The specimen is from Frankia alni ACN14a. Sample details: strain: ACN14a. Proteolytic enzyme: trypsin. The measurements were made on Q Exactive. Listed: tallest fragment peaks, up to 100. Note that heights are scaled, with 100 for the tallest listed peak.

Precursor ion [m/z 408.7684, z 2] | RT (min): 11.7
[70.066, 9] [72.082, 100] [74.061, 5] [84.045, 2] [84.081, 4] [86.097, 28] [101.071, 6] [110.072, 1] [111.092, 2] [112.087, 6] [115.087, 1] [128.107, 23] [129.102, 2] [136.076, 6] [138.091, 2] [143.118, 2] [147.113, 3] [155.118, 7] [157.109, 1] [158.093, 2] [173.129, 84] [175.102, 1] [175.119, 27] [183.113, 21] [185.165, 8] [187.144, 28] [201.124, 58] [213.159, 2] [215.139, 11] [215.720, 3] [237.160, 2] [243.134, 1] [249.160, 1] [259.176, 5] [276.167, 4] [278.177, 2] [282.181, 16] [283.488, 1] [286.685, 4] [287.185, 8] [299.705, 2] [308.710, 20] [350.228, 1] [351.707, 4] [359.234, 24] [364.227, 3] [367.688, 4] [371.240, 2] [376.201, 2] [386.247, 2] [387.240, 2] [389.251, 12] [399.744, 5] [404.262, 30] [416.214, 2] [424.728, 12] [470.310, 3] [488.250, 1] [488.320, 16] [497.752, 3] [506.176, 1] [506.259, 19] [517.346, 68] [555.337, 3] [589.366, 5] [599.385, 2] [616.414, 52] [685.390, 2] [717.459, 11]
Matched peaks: y1 +K (147.113); y3 +TR (404.262); y4 +I (517.346); y4²⁺ (259.176); y5 +V (616.414); y5²⁺ (308.710); y6 +T (717.459); y6²⁺ (359.234); b2 +VT (201.124); y1-H2O (129.102); y3-H2O (386.247); y5-NH3 (599.385); y5-H2O²⁺ (299.705); y6-H2O²⁺ (350.228); b2-H2O (183.113); b3-H2O (282.181); a2 (173.129); internal VI-CO (185.165); internal IT-CO (187.144); internal VI (213.159); internal IT (215.139); internal ITR (371.240); internal VITR (470.310); immonium V (72.082); immonium T (74.061); immonium K-NH3 (84.081); immonium L/I (86.097); immonium R-NH3 (112.087)
Candidate: VTVITRK
Probability correct: 99%
Chemical formula: C36H69N11O10
Calculated mass: 815.5229 Da
Share of listed intensity explained: 73%
Cleavages seen: 5 of 6
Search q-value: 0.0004
Neutral mass: 815.522 Da